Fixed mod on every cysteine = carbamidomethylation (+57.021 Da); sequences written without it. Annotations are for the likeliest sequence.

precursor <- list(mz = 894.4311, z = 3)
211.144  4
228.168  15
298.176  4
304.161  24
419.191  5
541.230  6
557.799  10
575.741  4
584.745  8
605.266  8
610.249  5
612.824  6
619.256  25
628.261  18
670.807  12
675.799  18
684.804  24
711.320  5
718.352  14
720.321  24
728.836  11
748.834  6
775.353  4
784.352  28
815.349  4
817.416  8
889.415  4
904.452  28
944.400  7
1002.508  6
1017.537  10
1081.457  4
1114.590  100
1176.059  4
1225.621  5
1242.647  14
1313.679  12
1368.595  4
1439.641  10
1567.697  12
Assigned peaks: 304.16 (y2); 605.27 (y4); 718.35 (y5); 817.42 (y6); 904.45 (y7); 1017.54 (y8); 1114.59 (y9); 557.80 (y9++); 1242.65 (y10); 1313.68 (y11); 419.19 (b4); 815.35 (b7); 944.40 (b8); 1081.46 (b9); 541.23 (b9++); 584.75 (b10++); 628.26 (b11++); 1368.60 (b12); 684.80 (b12++); 1439.64 (b13); 720.32 (b13++); 1567.70 (b14); 784.35 (b14++); 889.42 (b16++); 1225.62 (y10-NH3); 612.82 (y10-H2O++); 575.74 (b10-H2O++); 619.26 (b11-H2O++); 675.80 (b12-H2O++); 711.32 (b13-H2O++); 775.35 (b14-H2O++); 211.14 (PL internal); 298.18 (PLS internal)
Putative peptide: APYSCHVEHSSLAQPLSVLWDER, confident, 99%
Modified residues: only the fixed ones
Elemental formula: C118H177N33O37S
Bonds covered: 15 of 22
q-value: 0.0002
Protein's organism: Equus caballus
Stretches of unproven order: A1-S4, C5-V7, W20-D21, E22-R23

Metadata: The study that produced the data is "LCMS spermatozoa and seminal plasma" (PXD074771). Species sampled: Equus caballus. Sample details: material: seminal plasma. The protease used was trypsin. Fragmentation: HCD; instrument: Q Exactive HF.